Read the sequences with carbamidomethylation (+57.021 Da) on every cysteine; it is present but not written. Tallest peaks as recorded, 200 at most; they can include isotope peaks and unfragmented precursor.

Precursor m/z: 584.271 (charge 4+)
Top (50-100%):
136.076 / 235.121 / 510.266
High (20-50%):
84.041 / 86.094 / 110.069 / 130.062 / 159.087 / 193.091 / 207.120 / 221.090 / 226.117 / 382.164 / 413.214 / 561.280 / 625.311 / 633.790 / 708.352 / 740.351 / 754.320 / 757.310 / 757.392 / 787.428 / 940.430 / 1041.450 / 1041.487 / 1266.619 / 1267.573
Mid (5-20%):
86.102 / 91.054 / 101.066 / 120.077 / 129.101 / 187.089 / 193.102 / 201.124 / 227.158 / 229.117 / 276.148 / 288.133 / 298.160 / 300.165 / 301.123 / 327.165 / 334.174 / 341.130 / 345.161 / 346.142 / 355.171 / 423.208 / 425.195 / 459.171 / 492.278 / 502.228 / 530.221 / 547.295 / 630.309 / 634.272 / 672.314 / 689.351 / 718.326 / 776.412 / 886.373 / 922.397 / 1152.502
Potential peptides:
- GYIWNYGTLPQTWEDPHEK - 0.90
PTMs: none; Elemental formula: C109H148N26O32; Theoretical neutral mass: 2333.0753 Da; Intensity explained: 32%; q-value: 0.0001; From protein: Inorganic pyrophosphatase 2, mitochondrial (PPA2, Q9H2U2); Protein positions: 137-155; Taxon: Homo sapiens; Precursor neutral mass: 2333.055 Da
Explained peaks:
- Imm-L/I, 86.094
- Imm-H, 110.069
- y1-H2O, 129.101
- Imm-Y, 136.076
- b2, 221.090
- PQT internal, 327.165
- b3, 334.174
- y3, 413.214
- y4, 510.266
- y10++, 633.790
- PQTWED internal, 757.310
- y7-H2O, 922.397
- y7, 940.430
- y8, 1041.450
- y9-NH3, 1152.502

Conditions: Sampled organism(s): Homo sapiens. The digesting enzyme was trypsin. MS instrument: TripleTOF 5600.